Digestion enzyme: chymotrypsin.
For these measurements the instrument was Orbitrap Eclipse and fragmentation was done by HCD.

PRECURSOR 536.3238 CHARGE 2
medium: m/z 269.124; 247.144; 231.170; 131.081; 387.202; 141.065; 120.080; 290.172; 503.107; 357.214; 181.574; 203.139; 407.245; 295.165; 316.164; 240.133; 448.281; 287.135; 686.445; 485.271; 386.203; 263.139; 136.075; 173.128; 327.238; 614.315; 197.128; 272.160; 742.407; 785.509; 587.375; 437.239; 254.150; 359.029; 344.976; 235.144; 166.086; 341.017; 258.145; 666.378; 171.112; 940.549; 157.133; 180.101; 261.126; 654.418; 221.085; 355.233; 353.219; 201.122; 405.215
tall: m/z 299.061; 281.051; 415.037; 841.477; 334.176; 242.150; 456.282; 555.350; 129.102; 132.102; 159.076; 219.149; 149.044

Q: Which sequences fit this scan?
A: GTQVVEKVVL
Reliability: 99%
Alternative assignments: none found

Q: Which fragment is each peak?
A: 132.10 [y(1)+], 231.17 [y(2)+], 587.38 [y(5)+], 686.45 [y(6)+], 785.51 [y(7)+], 159.08 [b(2)+], 287.14 [b(3)+], 386.20 [b(4)+], 485.27 [b(5)+], 614.32 [b(6)+], 742.41 [b(7)+], 841.48 [b(8)+], 940.55 [b(9)+], 448.28 [y(8)-H2O++], 141.07 [b(2)-H2O+], 269.12 [b(3)-H2O+], 131.08 [a(2)+], 327.24 [internal KVV], 357.21 [internal VEK], 456.28 [internal VVEK]